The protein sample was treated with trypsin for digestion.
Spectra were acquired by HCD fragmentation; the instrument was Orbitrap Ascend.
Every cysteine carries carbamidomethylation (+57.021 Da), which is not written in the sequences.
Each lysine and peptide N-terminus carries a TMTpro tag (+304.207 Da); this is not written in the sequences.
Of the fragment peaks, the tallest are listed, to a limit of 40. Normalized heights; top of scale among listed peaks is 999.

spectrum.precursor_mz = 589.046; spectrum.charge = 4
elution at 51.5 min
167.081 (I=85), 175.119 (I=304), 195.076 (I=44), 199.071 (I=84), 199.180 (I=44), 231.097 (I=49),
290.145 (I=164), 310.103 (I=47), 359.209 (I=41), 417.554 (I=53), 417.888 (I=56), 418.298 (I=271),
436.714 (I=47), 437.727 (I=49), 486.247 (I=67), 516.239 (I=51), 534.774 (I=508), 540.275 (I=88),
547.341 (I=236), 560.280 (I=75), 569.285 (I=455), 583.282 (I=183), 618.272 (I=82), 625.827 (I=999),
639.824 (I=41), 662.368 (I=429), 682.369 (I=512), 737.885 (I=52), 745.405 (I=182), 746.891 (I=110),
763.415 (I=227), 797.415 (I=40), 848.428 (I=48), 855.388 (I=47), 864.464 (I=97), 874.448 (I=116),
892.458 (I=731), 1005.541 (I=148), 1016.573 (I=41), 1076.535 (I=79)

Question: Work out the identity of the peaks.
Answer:
y1+ +R	175.119
y2+ +D	290.145
y4+ +PE	516.239
y7++ +AER	436.714
y8++ +V	486.247
y9++ +P	534.774
y10++ +S(ph)	618.272
b1+ +I	418.298
b2+ +E	547.341
b3+ +D	662.368
b4+ +T	763.415
b5+ +E	892.458
b6+ +I	1005.541
y7-NH3+	855.388
y10-H3PO4++	569.285
y11-H3PO4++	625.827
y12-H3PO4++	682.369
y13-H3PO4++	746.891
y14-H3PO4++	797.415
b4-H2O+	745.405
b5-H2O+	874.448
a5+	864.464
int. TE	231.097

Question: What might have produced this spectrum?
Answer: IEDTEIIS(ph)PVAERPEDR (confidence 0.99)

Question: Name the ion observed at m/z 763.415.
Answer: The ion b4+ accounts for m/z 763.415: the first 4 residues (IEDT), charge 1+.

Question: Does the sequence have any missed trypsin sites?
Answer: No, none.

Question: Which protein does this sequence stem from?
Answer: Leukemia inhibitory factor receptor (LIFR, P42702), residues 920 to 936.

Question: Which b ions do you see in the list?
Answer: b1, b2, b3, b4, b5 and b6.